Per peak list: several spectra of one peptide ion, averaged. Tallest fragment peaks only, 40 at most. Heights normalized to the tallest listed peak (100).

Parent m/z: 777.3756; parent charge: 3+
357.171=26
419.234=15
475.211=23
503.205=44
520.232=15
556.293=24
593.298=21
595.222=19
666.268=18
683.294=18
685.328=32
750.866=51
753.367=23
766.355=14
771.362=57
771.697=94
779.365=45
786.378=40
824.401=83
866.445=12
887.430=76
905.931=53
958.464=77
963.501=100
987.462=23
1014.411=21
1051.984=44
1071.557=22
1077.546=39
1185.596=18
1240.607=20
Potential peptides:
1. QVEYYFSDINLATTEHLMR: 99%
Formula: C104H156N26O33S
Calculated mass: 2329.1049 Da
Intensity explained: 75%
Marked peaks: 357.17 -> b3 | 419.23 -> y3 | 503.21 -> b4-17 | 520.23 -> b4 | 556.29 -> y4 | 593.30 -> y10^2 | 666.27 -> b5-17 | 683.29 -> b5 | 685.33 -> y5 | 750.87 -> y13^2 | 771.36 -> parent-18^3 | 771.70 -> parent-17^3 | 786.38 -> y6 | 824.40 -> y14^2 | 887.43 -> y7 | 905.93 -> y15^2 | 958.46 -> y8 | 987.46 -> y16^2 | 1014.41 -> b8-18 | 1051.98 -> y17^2 | 1071.56 -> y9 | 1185.60 -> y10

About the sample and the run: The biological source of the sample is Zea mays. Precursors were fragmented using CID.